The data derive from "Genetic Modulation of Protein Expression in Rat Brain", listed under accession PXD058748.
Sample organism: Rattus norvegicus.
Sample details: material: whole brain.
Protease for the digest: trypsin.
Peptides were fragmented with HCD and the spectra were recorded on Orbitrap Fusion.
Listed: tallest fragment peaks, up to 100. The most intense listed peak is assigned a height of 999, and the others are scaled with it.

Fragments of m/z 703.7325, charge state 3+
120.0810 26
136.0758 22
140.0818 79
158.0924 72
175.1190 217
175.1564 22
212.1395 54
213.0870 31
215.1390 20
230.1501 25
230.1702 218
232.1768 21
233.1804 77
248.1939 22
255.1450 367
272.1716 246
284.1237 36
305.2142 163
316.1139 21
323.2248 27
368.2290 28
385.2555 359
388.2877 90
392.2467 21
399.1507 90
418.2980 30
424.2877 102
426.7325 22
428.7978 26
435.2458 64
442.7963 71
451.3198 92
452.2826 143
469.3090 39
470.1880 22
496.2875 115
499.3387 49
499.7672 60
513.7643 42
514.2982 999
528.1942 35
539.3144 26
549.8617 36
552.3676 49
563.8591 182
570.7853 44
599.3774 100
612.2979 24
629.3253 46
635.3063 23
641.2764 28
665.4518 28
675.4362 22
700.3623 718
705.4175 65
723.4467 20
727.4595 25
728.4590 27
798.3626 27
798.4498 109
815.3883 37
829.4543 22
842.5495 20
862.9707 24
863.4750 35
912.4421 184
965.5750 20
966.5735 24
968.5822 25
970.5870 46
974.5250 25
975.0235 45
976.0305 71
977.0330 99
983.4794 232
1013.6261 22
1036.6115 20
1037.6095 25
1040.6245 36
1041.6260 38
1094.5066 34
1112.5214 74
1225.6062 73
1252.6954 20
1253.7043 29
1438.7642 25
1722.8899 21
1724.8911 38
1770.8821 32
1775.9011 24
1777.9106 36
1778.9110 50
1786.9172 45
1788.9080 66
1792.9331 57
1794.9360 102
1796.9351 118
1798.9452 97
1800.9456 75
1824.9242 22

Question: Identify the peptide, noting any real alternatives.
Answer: (+304.21)-FK(+304.21)LEAPDADELPR
Chance of being right: 99%

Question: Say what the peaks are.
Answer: 514.2982 is y4, 700.3623 is y6, 255.1450 is y2-NH3, 385.2555 is y3, 272.1716 is y2, 983.4794 is y9, 175.1190 is y1, 912.4421 is y8, 563.8591 is b4(2+), 305.2142 is intact tag, 452.2826 is b1, 496.2875 is y4-H2O, 798.4498 is b9(2+), 424.2877 is a1, 599.3774 is b5(2+), 399.1507 is internal-PDAD, 1112.5214 is y10, 1225.6062 is y11, 158.0924 is y1-NH3, 442.7963 is b2(2+), 705.4175 is b7(2+), 499.3387 is b3(2+), 629.3253 is y5, 815.3883 is y7, 284.1237 is internal-APD, 528.1942 is internal-PDADE, 863.4750 is b10(2+)+i, 1094.5066 is y10-H2O, 213.0870 is internal-PD, 368.2290 is y3-NH3, 641.2764 is internal-PDADEL, 798.3626 is y7-NH3, 120.0810 is imm F, 862.9707 is b10(2+), 612.2979 is y5-NH3, 675.4362 is internal-K(+304.21)LE, 829.4543 is y12(2+), 316.1139 is internal-ADE

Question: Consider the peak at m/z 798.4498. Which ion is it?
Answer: At m/z 798.4498: b9(2+), corresponding to the first 9 residues (FKLEAPDAD), charge 2+.

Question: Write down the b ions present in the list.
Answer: b1, b2, b3, b4, b5, b7, b9 and b10.

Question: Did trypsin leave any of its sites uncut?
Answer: Yes: after K2 (1 in all).

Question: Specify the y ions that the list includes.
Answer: y1, y2, y3, y4, y5, y6, y7, y8, y9, y10, y11 and y12.